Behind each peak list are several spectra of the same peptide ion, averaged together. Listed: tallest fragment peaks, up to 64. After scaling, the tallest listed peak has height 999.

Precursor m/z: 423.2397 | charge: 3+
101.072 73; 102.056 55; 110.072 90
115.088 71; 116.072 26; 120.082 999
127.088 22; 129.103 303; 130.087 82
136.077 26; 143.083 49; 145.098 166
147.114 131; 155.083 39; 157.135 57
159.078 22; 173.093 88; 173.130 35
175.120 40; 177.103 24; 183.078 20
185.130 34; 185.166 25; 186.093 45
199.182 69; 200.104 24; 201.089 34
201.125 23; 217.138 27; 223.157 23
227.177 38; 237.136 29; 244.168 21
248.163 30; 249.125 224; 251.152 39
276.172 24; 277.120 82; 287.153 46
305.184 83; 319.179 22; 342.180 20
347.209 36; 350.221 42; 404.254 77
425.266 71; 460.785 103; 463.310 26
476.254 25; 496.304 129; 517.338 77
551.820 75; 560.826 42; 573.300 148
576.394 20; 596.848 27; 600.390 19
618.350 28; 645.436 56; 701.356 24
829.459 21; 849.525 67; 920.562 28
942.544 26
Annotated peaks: y1 = 147.11, y2 = 248.16, y3 = 305.18, y4 = 404.25, y5 = 517.34, y6 = 645.44, y8 = 849.53, y8^2+ = 425.27, y9 = 920.56, y9^2+ = 460.79, y10^2+ = 496.30, y11^2+ = 560.83, b2 = 277.12, y1-H2O = 129.10, y1-NH3 = 130.09, y2-NH3^2+ = 116.07, y11-H2O^2+ = 551.82, a2 = 249.13, int. AA-CO = 115.09, int. AA = 143.08, int. GT = 159.08, int. EA-CO = 173.09, int. EA-H2O = 183.08, int. AAG = 200.10, int. EA = 201.09, int. FK = 276.17, imm(E) = 102.06, imm(F) = 120.08
Assignment: FEAAGFKIVGTK
Conf.: high, 99%
Not ruled out: n/a
Theoretical neutral mass: 1266.6972 Da
Bond coverage: 10 of 11
Organism: Escherichia coli
Order not shown by the fragments: G5-F6

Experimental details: Sample from Escherichia coli. Spectra were acquired by HCD fragmentation.